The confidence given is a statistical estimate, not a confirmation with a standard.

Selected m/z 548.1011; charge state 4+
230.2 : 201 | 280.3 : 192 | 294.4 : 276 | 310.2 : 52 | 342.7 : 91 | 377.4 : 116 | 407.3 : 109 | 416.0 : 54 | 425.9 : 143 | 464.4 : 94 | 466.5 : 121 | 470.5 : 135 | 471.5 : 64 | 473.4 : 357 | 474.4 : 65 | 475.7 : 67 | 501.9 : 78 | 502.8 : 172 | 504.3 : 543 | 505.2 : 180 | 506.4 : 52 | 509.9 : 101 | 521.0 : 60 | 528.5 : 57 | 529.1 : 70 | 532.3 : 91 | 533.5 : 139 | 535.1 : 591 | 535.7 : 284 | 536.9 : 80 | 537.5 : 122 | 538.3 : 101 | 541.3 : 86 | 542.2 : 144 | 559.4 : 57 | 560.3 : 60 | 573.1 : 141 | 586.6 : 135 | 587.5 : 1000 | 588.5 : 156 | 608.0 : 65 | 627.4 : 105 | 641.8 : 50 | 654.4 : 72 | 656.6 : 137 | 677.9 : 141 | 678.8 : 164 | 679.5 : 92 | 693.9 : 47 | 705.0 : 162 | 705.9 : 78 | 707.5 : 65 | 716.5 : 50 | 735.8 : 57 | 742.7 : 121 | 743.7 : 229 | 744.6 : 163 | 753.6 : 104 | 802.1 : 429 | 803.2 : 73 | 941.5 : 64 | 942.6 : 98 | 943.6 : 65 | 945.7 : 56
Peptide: [+229.1629]-K[+229.1629]PPPPDPATK[+229.1629]PK[+229.1629] 0.98
Mods: a TMT 6/10/11-plex tag on the N-terminus, a TMT 6/10/11-plex tag on K1, a TMT 6/10/11-plex tag on K10 and a TMT 6/10/11-plex tag on K12; Molecular formula: C91[13C]16H177N19[15N]4O24; Theoretical neutral mass: 2188.3755 Da; Intensity explained: 43%; Backbone bonds with an ion: 8 of 11; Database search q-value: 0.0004; Measured neutral mass: 2188.375 Da; Stretches of unproven order: D6-P7, P11-K12
Ion assignments:
230.2 : 201 ? | 280.3 : 192 ? | 294.4 : 276 b1^2 | 310.2 : 52 ? | 342.7 : 91 b2^2 | 377.4 : 116 ? | 407.3 : 109 ? | 416.0 : 54 y3^2 | 425.9 : 143 ? | 464.4 : 94 ? | 466.5 : 121 y4^2 | 470.5 : 135 y9^3 | 471.5 : 64 ? | 473.4 : 357 y2 | 474.4 : 65 y2 13C | 475.7 : 67 ? | 501.9 : 78 y5^2 | 502.8 : 172 y10^3 | 504.3 : 543 ? | 505.2 : 180 ? | 506.4 : 52 ? | 509.9 : 101 ? | 521.0 : 60 ? | 528.5 : 57 ? | 529.1 : 70 ? | 532.3 : 91 ? | 533.5 : 139 ? | 535.1 : 591 y11^3 | 535.7 : 284 ? | 536.9 : 80 ? | 537.5 : 122 ? | 538.3 : 101 ? | 541.3 : 86 ? | 542.2 : 144 ? | 559.4 : 57 a1 | 560.3 : 60 ? | 573.1 : 141 ? | 586.6 : 135 ? | 587.5 : 1000 b1 | 588.5 : 156 b1 13C | 608.0 : 65 y7^2 | 627.4 : 105 ? | 641.8 : 50 ? | 654.4 : 72 ? | 656.6 : 137 y8^2 or a2 | 677.9 : 141 ? | 678.8 : 164 ? | 679.5 : 92 ? | 693.9 : 47 ? | 705.0 : 162 y9^2 | 705.9 : 78 ? | 707.5 : 65 ? | 716.5 : 50 ? | 735.8 : 57 ? | 742.7 : 121 ? | 743.7 : 229 ? | 744.6 : 163 ? | 753.6 : 104 y10^2 or a3 | 802.1 : 429 y11^2 | 803.2 : 73 ? | 941.5 : 64 ? | 942.6 : 98 ? | 943.6 : 65 ? | 945.7 : 56 ?

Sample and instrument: Taxon: Homo sapiens. Digestion of the proteins employed trypsin. Peptides were fragmented with CID and the spectra were recorded on Orbitrap Fusion. Low-resolution MS/MS; allow 0.5 m/z on fragment masses.